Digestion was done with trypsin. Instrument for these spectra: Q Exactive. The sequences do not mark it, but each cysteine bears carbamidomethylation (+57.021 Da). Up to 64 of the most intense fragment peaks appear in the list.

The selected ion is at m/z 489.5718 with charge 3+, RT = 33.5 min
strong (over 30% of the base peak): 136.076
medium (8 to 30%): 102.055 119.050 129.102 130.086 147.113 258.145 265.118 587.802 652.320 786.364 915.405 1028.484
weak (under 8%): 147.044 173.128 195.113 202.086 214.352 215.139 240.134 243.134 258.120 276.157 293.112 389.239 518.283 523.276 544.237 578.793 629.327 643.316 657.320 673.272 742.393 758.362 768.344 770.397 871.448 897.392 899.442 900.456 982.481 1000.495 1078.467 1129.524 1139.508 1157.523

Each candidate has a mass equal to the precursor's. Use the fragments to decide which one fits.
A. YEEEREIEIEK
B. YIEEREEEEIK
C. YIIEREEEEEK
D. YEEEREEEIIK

A; YEEEREIEIEK. Matched ions (b and y): 9 for A, 5 for B, 3 for C and 5 for D.

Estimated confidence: high, 99%
Identified fragments: 102.055 = Imm-E; 129.102 = y1-H2O; 130.086 = y1-NH3; 136.076 = Imm-Y; 147.113 = y1; 215.139 = EI-CO internal; 243.134 = EI internal; 258.145 = y2-H2O; 265.118 = a2; 276.157 = y2; 293.112 = b2; 389.239 = y3; 518.283 = y4; 523.276 = y8 2+; 544.237 = EEER internal; 578.793 = y9-H2O 2+; 587.802 = y9 2+; 643.316 = y10-H2O 2+; 652.320 = y10 2+; 742.393 = y6-H2O; 1078.467 = b8